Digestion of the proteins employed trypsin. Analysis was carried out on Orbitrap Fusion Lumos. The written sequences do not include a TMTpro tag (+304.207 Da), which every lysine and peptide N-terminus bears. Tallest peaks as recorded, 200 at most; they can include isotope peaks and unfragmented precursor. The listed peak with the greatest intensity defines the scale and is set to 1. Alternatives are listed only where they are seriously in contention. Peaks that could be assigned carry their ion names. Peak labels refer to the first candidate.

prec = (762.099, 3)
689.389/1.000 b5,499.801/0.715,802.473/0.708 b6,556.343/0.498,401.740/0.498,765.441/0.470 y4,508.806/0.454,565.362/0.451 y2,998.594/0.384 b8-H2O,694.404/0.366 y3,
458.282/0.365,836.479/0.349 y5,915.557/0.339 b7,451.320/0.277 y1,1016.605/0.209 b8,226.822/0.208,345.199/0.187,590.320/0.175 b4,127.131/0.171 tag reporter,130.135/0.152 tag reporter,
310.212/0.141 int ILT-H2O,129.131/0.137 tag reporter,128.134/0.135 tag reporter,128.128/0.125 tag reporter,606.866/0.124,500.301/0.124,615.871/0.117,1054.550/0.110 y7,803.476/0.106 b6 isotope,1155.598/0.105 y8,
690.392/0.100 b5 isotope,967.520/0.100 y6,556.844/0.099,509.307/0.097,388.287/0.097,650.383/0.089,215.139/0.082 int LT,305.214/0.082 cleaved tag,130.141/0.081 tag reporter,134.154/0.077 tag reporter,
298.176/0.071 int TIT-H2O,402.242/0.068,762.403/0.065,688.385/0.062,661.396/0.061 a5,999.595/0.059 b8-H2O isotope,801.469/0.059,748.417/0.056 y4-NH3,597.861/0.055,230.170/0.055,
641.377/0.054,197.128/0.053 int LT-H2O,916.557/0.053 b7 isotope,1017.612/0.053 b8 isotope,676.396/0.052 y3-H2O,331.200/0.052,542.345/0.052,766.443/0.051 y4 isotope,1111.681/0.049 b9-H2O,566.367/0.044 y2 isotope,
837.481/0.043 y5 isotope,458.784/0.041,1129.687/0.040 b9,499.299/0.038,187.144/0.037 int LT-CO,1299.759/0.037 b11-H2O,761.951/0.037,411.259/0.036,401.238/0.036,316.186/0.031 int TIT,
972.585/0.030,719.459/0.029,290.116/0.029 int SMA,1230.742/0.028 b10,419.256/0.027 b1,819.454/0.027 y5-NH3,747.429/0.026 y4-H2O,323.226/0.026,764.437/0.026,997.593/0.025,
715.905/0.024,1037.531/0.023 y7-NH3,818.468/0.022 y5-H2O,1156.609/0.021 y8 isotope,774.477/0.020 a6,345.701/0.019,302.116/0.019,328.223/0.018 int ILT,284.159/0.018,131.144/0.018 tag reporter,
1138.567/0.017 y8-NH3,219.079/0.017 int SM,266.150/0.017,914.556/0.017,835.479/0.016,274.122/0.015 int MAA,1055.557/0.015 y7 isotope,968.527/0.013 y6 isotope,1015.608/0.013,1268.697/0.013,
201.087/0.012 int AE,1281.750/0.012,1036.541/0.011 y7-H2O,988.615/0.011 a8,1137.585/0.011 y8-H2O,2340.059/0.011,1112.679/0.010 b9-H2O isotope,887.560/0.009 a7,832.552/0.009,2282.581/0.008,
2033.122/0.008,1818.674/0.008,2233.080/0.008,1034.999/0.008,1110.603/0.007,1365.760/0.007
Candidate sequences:
  NGGGVILTITSMAAENK [confident, 99%]
Modified residues: only the fixed ones
Formula: C86[13C]14H172N22[15N]4O31S
Monoisotopic mass: 2283.2754 Da
Share of listed intensity explained: 62%
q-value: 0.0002
Measured neutral mass: 2283.275 Da